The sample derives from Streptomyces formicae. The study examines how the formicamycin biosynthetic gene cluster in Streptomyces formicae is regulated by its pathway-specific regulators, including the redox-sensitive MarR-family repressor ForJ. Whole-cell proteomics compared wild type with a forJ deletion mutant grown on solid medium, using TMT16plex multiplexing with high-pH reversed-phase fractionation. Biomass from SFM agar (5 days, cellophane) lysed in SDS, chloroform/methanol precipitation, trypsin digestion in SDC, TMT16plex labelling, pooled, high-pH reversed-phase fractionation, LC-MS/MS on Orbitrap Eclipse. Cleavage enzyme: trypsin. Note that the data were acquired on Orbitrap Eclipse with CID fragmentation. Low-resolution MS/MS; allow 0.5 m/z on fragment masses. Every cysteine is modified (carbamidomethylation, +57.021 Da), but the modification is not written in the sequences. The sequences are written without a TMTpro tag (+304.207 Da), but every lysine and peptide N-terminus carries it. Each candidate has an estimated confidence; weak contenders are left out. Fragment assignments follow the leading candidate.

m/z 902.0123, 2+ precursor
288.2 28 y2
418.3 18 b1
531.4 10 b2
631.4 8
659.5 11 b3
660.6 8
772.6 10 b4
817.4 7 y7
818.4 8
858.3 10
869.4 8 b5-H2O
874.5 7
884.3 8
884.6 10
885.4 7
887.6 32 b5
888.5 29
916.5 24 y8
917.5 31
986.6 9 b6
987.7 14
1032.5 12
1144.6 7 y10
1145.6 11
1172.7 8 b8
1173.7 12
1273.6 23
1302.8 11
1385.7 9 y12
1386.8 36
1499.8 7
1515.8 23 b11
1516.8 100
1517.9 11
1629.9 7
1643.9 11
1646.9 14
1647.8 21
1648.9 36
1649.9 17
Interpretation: LLQLDVGEEVDIR [0.99]
Mods: only the fixed ones
Formula: C73[13C]7H136N18[15N]2O26
Monoisotopic mass: 1802.0110 Da
Bonds covered: 8 of 12
Order taken from the database: G7-E8, E9-D11, I12-R13